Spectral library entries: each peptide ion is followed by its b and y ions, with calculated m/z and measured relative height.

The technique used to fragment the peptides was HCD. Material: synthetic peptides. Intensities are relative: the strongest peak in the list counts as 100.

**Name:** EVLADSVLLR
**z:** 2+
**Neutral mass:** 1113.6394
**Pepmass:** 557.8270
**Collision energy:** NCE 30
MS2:
175.119(10) y1
229.118(51) b2
288.203(9) y2
342.202(11) b3
401.287(18) y3
413.239(1) b4
443.771(6) y8 2+
500.355(10) y4
587.388(42) y5
702.414(91) y6
773.452(100) y7
886.536(86) y8

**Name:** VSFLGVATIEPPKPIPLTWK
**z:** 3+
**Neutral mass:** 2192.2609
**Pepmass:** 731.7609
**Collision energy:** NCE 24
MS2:
187.108(10) b2
333.192(2) y2
334.176(14) b3
447.260(7) b4
504.282(5) b5
588.861(12) y10 2+
603.350(2) b6
644.377(3) y5
653.382(3) y11 2+
670.385(2) b13 2+
674.387(1) b7
709.924(4) y12 2+
760.448(11) y13 2+
795.966(34) y14 2+
845.501(15) y15 2+
854.513(2) y7
874.011(100) y16 2+
930.553(27) y17 2+
931.045(32) b18 2+
1004.088(21) y18 2+
1047.604(14) y19 2+
1176.714(7) y10
1305.757(2) y11

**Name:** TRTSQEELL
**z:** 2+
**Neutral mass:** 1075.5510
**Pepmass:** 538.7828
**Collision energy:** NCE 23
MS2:
132.102(21) y1
245.186(26) y2
258.156(3) b2
352.172(5) b6 2+
374.229(2) y3
416.693(47) b7 2+
446.236(2) b4
473.235(36) b8 2+
503.271(1) y4
574.294(9) b5
703.337(13) b6
832.380(100) b7
945.464(46) b8

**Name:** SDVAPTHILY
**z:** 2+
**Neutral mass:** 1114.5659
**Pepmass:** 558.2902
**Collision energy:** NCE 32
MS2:
182.081(37) y1
203.066(68) b2
295.165(8) y2
302.135(100) b3
372.208(16) y6 2+
373.172(14) b4
545.308(16) y4
646.356(6) y5
708.331(9) b7
743.409(65) y6
814.446(49) y7
821.415(18) b8
913.514(7) y8
934.499(11) b9

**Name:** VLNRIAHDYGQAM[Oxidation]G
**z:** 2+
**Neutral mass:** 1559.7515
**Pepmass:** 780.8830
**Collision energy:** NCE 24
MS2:
223.075(22) y2
294.112(27) y3
422.170(5) y4
460.259(8) b8 2+
479.192(22) y5
483.304(5) b4
570.301(9) b10 2+
596.388(11) b5
634.331(74) b11 2+
642.255(23) y6
667.425(34) b6
669.849(100) b12 2+
674.807(13) y12 2+
731.349(9) y13 2+
743.367(79) b13 2+
757.282(15) y7
804.484(36) b7
894.341(28) y8
919.511(45) b8
965.378(13) y9
1082.574(30) b9
1139.596(16) b10
1267.654(21) b11
1338.691(13) b12

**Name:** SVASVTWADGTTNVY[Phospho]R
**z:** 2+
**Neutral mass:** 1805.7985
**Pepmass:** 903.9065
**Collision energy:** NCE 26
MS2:
175.119(11) y1
187.108(19) b2
258.145(10) b3
345.177(7) b4
418.149(23) y2
631.260(8) y4
732.308(23) y5
890.377(55) y7
1005.404(65) y8
1076.441(87) y9
1262.520(66) y10
1363.568(100) y11

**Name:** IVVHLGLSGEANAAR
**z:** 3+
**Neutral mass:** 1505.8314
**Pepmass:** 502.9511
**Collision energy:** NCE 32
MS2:
175.119(16) y1
213.160(16) b2
216.122(2) y4 2+
246.156(15) y2
251.640(2) y5 2+
310.200(4) b6 2+
317.193(27) y3
410.258(1) b8 2+
431.236(60) y4
438.769(2) b9 2+
449.287(20) b4
502.273(100) y5
562.371(13) b5
598.313(16) y12 2+
619.393(34) b6
631.316(21) y6
647.847(9) y13 2+
688.337(38) y7
697.381(8) y14 2+
732.477(21) b7
775.369(27) y8
819.509(6) b8
876.530(9) b9
888.453(4) y9
945.475(21) y10
1005.573(13) b10
1058.559(17) y11
1076.610(3) b11

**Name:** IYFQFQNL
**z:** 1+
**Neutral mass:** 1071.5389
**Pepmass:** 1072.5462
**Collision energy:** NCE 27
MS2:
246.145(25) y2
277.155(100) b2
374.203(31) y3
424.223(68) b3
521.272(37) y4
552.282(76) b4
649.330(25) y5
699.350(49) b5
827.409(24) b6

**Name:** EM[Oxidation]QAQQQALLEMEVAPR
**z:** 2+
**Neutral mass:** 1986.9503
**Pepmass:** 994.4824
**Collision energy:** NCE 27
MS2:
175.119(12) y1
272.172(81) y2
277.085(12) b2
343.209(75) y3
405.144(25) b3
442.277(31) y4
476.181(12) b4
571.320(38) y5
604.240(12) b5
702.360(50) y6
732.298(12) b6
831.403(88) y7
931.394(12) b8
944.487(100) y8
1044.478(12) b9
1057.571(81) y9
1128.608(100) y10
1256.667(94) y11
1384.725(88) y12
1512.784(62) y13
1583.821(50) y14

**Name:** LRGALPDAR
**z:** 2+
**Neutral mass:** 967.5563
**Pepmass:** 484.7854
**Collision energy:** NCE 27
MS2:
175.119(13) y1
246.156(100) y2
458.236(7) y4
511.335(13) b5
699.378(20) y7
723.415(87) b7
794.452(7) b8

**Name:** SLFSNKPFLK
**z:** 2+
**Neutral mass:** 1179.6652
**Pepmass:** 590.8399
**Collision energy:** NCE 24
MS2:
147.113(15) y1
201.123(30) b2
260.197(5) y2
348.192(10) b3
417.248(5) y7 2+
435.224(3) b4
490.782(100) y8 2+
504.318(19) y4
547.324(11) y9 2+
549.267(2) b5
632.413(6) y5
677.362(4) b6
746.456(10) y6
833.488(31) y7
921.483(5) b8
980.556(39) y8
1034.567(11) b9

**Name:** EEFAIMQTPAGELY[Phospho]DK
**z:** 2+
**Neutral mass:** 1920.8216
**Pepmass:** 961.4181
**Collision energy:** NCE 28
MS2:
147.113(2) y1
259.092(19) b2
262.140(2) y2
406.161(26) b3
477.198(40) b4
505.169(12) y3
590.282(25) b5
618.253(17) y4
721.323(6) b6
804.318(19) y6
832.375(2) y14 2+
849.381(2) b7
875.355(10) y7
950.429(6) b8
972.407(100) y8
1073.455(46) y9
1332.554(77) y11
1445.638(18) y12
1516.675(8) y13

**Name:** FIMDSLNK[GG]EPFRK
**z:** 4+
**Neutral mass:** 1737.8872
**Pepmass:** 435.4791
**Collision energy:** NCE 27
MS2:
147.113(21) y1
261.160(38) b2
274.171(13) y4 2+
459.761(28) y6 2+
493.586(18) y11 3+
507.227(10) b4
516.783(80) y7 2+
547.335(56) y4
573.325(15) y8 2+
594.259(7) b5
616.841(49) y9 2+
674.354(100) y10 2+
676.378(28) y5
739.875(25) y11 2+